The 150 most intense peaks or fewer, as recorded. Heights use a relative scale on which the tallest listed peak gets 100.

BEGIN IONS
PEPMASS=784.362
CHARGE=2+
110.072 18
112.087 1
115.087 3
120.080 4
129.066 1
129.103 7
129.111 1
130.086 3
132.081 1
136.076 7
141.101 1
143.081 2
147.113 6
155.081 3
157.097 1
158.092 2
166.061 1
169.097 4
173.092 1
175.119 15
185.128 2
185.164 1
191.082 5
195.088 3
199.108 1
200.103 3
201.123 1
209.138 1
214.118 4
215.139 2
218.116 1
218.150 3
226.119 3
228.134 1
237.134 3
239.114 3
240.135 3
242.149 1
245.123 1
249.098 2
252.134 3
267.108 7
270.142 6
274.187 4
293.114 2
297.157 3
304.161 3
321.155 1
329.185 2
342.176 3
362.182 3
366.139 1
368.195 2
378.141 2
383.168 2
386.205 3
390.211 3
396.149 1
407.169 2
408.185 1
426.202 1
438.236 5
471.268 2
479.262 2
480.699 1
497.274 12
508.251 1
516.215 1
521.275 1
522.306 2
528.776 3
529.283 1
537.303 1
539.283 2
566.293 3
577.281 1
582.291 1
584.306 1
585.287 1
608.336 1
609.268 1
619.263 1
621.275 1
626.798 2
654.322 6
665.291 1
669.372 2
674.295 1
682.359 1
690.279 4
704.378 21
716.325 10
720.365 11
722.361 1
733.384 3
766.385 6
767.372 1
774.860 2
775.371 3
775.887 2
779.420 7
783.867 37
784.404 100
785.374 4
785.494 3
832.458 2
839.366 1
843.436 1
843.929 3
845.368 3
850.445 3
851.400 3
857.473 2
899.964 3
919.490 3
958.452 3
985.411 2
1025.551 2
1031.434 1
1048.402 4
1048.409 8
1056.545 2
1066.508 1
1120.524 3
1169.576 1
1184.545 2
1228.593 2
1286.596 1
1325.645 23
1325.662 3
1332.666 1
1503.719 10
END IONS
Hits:
- HEEM[Oxidation]AAFQAVGYAK (very strong)
Modified residues: oxidation on M4; Elemental formula: C69H102N18O22S; Bond coverage: 8 of 13; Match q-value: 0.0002
Annotated peaks: immonium H = 110.07, immonium F = 120.08, y1-18 = 129.10, y1-17 = 130.09, immonium Y = 136.08, y1 = 147.11, y2-17 = 201.12, y2 = 218.15, a2 = 239.11, b2-18 = 249.10, b2 = 267.11, b3-18 = 378.14, b3 = 396.15, y4 = 438.24, b8^2+ = 480.70, b9^2+ = 516.22, y5 = 537.30, y6 = 608.34, precursor-18^2+ = 775.37, y10 = 1025.55, b9 = 1031.43

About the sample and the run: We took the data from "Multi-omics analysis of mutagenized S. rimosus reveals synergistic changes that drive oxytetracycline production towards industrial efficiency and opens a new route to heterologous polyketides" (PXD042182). Taxonomy: Streptomyces rimosus subsp. rimosus. Sample conditions: material: cells. The digest was prepared with trypsin. Acquisition was done on Q Exactive HF. Processing: isotope clusters collapsed and converted to charge 1; other peaks left as measured.